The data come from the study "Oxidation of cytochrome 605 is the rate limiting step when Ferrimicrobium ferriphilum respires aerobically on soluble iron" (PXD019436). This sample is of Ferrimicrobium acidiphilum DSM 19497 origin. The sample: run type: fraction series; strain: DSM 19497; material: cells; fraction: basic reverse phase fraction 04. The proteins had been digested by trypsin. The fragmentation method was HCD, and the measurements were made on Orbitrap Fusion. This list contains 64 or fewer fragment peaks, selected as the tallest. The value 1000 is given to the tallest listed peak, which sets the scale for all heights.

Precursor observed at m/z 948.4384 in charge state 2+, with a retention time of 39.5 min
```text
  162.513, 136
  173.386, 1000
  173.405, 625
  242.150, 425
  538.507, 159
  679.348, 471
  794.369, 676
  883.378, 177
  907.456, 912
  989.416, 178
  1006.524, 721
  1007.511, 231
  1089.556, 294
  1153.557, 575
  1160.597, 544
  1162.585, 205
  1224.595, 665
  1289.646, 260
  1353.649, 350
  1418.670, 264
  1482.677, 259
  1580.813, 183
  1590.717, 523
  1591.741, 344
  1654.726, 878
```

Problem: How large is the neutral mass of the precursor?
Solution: The value is 1894.862 Da, the product of (m/z − 1.00728) and 2.

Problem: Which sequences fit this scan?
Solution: LQGDEEAM[+15.9949]VLDEDFLR 0.99

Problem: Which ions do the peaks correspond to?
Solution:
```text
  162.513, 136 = ?
  173.386, 1000 = ?
  173.405, 625 = ?
  242.150, 425 = b2
  538.507, 159 = ?
  679.348, 471 = y5
  794.369, 676 = y6
  883.378, 177 = y15-NH3^2+
  907.456, 912 = y7
  989.416, 178 = b9
  1006.524, 721 = y8
  1007.511, 231 = ?
  1089.556, 294 = y9-CH4SO
  1153.557, 575 = y9
  1160.597, 544 = y10-CH4SO
  1162.585, 205 = ?
  1224.595, 665 = y10
  1289.646, 260 = y11-CH4SO
  1353.649, 350 = y11
  1418.670, 264 = ?
  1482.677, 259 = y12
  1580.813, 183 = ?
  1590.717, 523 = ?
  1591.741, 344 = ?
  1654.726, 878 = y14
```

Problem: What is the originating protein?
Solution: Lysine--tRNA ligase (lysS, A0A0D8FV51), residues 422 to 437.

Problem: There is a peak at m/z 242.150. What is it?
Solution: The identity of the m/z 242.150 peak is b2: the first 2 residues (LQ), charge 1+.